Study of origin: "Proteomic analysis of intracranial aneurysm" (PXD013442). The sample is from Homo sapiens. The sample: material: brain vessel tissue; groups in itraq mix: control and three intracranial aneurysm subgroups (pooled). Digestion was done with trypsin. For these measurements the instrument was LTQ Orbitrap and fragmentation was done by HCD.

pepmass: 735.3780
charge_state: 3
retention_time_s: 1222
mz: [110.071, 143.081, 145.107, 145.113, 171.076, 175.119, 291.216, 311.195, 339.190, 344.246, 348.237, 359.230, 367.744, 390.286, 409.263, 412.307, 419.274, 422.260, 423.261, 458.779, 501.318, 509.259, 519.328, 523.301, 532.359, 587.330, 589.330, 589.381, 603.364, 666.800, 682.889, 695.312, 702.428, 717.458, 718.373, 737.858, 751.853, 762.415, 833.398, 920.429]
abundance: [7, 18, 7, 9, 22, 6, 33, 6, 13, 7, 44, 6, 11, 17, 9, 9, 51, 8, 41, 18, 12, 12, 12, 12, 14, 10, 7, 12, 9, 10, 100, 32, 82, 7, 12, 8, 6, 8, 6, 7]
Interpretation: (itraq4)-GHP(ox)GP(ox)P(ox)GP(ox)P(ox)GEQGLP(ox)GLAGK(itraq4), 75%
Annotation: 291.22 y1, 348.24 y2, 419.27 y3, 532.36 y4, 589.38 y5, 702.43 y6, 339.19 b2, 509.26 b4, 666.80 b12²⁺, 695.31 b13²⁺, 751.85 b14²⁺, 920.43 b18-NH3²⁺, 311.20 a2, 143.08 internal P(ox)G-CO, 171.08 internal P(ox)G, 110.07 H immonium